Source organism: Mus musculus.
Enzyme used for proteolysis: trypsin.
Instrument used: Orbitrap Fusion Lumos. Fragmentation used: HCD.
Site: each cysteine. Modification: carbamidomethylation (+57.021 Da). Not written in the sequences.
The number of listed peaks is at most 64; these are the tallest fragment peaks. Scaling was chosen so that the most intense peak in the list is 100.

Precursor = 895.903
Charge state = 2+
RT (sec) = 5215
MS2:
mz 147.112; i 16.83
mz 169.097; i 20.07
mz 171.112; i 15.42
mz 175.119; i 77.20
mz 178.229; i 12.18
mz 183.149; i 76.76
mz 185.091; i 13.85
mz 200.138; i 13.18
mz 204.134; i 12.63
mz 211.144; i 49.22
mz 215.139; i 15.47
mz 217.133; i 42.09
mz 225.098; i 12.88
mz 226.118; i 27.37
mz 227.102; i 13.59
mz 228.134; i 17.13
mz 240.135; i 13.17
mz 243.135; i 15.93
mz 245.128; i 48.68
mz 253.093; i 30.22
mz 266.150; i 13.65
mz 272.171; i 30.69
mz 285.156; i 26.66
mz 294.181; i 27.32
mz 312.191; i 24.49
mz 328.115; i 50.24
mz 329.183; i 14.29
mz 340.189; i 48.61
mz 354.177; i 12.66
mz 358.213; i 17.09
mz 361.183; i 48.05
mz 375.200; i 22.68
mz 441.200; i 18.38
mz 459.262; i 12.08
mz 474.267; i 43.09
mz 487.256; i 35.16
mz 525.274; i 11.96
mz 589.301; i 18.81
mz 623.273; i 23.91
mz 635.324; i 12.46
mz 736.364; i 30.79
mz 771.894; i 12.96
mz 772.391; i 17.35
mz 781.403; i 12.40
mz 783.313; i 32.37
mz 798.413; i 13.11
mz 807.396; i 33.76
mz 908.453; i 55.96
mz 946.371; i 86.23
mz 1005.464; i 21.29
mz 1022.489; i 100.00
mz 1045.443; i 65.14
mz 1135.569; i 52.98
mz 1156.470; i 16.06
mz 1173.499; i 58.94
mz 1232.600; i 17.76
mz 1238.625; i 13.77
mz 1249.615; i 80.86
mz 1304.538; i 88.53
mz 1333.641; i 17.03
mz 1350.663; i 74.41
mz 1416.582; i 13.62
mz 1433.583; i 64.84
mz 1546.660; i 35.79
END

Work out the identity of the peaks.
175.119 [y1 +R]; 361.183 [y3 +AD]; 623.273 [y5 +FD]; 783.313 [y6 +C]; 946.371 [y7 +Y]; 1045.443 [y8 +V]; 1173.499 [y9 +Q]; 1304.538 [y10 +M]; 1433.583 [y11 +E]; 1546.660 [y12 +L]; 245.128 [b2 +FP]; 358.213 [b3 +L]; 487.256 [b4 +E]; 1156.470 [y9-NH3]; 217.133 [a2]; 459.262 [a4]; 340.189 [int PLE]

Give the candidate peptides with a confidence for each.
FPLEMQVYCFDADR 99%
Probably mixed in: DDPLTNLNTAFDVAER/2 at m/z 895.93, with 328.115 [b3]; 375.200 [y3]; 441.200 [b4]; 474.267 [y4]; 736.364 [y6]; 807.396 [y7]; 908.453 [y8]; 1022.489 [y9]; 1135.569 [y10]; 1249.615 [y11]; 1350.663 [y12]